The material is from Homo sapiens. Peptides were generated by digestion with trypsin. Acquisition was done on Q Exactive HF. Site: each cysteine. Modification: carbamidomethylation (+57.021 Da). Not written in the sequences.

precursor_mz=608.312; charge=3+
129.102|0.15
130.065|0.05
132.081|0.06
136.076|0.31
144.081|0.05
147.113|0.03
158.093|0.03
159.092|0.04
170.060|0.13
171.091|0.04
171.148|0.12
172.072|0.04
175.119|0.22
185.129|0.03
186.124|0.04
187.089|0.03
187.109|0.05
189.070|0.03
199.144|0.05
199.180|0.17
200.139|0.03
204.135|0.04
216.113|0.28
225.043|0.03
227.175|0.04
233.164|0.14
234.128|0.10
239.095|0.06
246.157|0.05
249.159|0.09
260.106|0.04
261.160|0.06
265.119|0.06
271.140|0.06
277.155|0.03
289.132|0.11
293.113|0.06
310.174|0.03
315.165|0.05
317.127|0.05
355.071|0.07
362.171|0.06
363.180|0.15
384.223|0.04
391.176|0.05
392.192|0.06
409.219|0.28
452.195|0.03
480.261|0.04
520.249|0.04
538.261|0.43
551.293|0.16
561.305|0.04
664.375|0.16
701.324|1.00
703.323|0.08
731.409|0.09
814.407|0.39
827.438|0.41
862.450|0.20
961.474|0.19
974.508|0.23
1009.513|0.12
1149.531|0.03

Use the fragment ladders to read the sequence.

The neutral mass calculated from the precursor m/z 608.312 and charge 3+ is 1821.914 Da.

The y series goes from the C-terminus, and its starting value is water plus a proton (19.018):
y1 175.119: +156.101 = R
y2 246.157: +71.038 = A
y3 409.219: +163.062 = Y
y4 538.261: +129.042 = E
y5 701.324: +163.063 = Y
y6 814.407: +113.083 = L/I
y7 961.474: +147.067 = F
y9 1149.531: +188.057 = perhaps G + M (order unknown)
Step from the final y ion to the whole peptide (MH+): 673.39 = a stretch of undetermined residues

b fragments, read from the N-terminus, starting with one proton (1.007):
b2 200.139: +199.132 = perhaps A + K (order unknown)
b3 315.165: +115.026 = D
b5 561.305: +246.140 = perhaps F + V (order unknown)
b7 731.409: +170.104 = perhaps A + V, or G + L/I (order unknown)
b8 862.450: +131.041 = M
b9 1009.513: +147.063 = F

From b 561.305, y 1149.531 and the neutral mass: 113.09 = L/I
From b 731.409, y 1149.531 and the neutral mass: 57.01 = G

So far the sequence reads [199.132]D[246.140]LGMFLYEYAR, with masses in place of the unread parts. Read L as L or I.

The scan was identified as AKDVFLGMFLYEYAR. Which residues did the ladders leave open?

AK weighs 199.132, for the gap of 199.132.
VF weighs 246.137, for the gap of 246.140.
Whole peptide: calculated 1821.912 Da, measured 1821.914.

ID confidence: almost certain, 99%
Fragment annotation: 175.119: y(1), 246.157: y(2), 409.219: y(3), 538.261: y(4), 701.324: y(5), 814.407: y(6), 961.474: y(7), 1149.531: y(9), 200.139: b(2), 315.165: b(3), 561.305: b(5), 731.409: b(7), 862.450: b(8), 1009.513: b(9), 158.093: y(1)-NH3, 392.192: y(3)-NH3, 520.249: y(4)-H2O, 189.070: internal-GM, 233.164: internal-FL-CO, 249.159: internal-LY-CO, 261.160: internal-FL, 265.119: internal-YE-CO, 277.155: internal-LY, 293.113: internal-YE, 362.171: internal-DVF, 136.076: immonium Y